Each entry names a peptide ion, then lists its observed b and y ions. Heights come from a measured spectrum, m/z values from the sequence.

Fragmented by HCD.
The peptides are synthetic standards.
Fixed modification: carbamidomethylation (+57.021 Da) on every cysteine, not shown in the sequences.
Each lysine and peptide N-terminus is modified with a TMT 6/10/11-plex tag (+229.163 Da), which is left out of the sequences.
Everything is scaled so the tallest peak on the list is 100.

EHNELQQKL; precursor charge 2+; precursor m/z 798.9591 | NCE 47
359.213|100.0 (b1+)
489.360|29.0 (y2+)
496.272|38.0 (b2+)
610.315|55.0 (b3+)
617.418|20.0 (y3+)
739.357|72.0 (b4+)
745.477|23.0 (y4+)
852.441|24.0 (b5+)
980.500|12.0 (b6+)
1108.558|9.0 (b7+)

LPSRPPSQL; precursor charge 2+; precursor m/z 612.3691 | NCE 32
260.160|2.0 (y2+)
343.254|96.0 (b1+)
441.246|2.0 (y8++)
444.245|2.0 (y4+)
482.793|4.0 (b7++)
527.339|2.0 (b3+)
541.298|29.0 (y5+)
546.822|11.0 (b8++)
683.440|7.0 (b4+)
784.431|2.0 (y7+)
881.484|100.0 (y8+)

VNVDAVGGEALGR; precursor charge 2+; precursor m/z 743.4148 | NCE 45
175.119|67.0 (y1+)
232.140|19.0 (y2+)
329.239|53.0 (b1+)
345.224|11.0 (y3+)
416.262|42.0 (y4+)
443.282|58.0 (b2+)
542.350|15.0 (b3+)
545.304|4.0 (y5+)
602.326|7.0 (y6+)
657.377|100.0 (b4+)
659.347|14.0 (y7+)
728.414|63.0 (b5+)
758.416|7.0 (y8+)
827.482|12.0 (b6+)
829.453|57.0 (y9+)
884.504|7.0 (b7+)
941.525|11.0 (b8+)
944.480|8.0 (y10+)
1043.548|4.0 (y11+)
1070.568|6.0 (b9+)
1157.591|5.0 (y12+)

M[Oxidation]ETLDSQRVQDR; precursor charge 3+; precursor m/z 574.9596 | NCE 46
175.119|100.0 (y1+)
290.146|11.0 (y2+)
337.191|2.0 (y5++)
377.206|5.0 (b1+)
401.220|3.0 (y6++)
418.204|21.0 (y3+)
444.736|79.0 (y7++)
502.249|4.0 (y8++)
506.248|5.0 (b2+)
517.273|32.0 (y4+)
558.791|18.0 (y9++)
607.296|5.0 (b3+)
609.315|8.0 (y10++)
673.837|7.0 (y11++)
835.407|1.0 (b5+)

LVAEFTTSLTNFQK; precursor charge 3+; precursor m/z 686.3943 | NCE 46
343.254|39.0 (b1+)
376.276|48.0 (y1+)
442.323|34.0 (b2+)
504.334|26.0 (y2+)
513.360|39.0 (b3+)
642.402|100.0 (b4+)
651.403|15.0 (y3+)
765.446|7.0 (y4+)
789.471|34.0 (b5+)
866.493|7.0 (y5+)
890.518|8.0 (b6+)
991.566|2.0 (b7+)
1078.598|2.0 (b8+)

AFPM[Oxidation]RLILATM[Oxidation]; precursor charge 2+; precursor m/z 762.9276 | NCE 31
166.053|75.0 (y1+)
267.101|75.0 (y2+)
301.207|100.0 (b1+)
338.138|25.0 (y3+)
448.276|100.0 (b2+)
537.820|25.0 (b7++)
594.362|25.0 (b8++)
629.881|50.0 (b9++)
680.405|100.0 (b10++)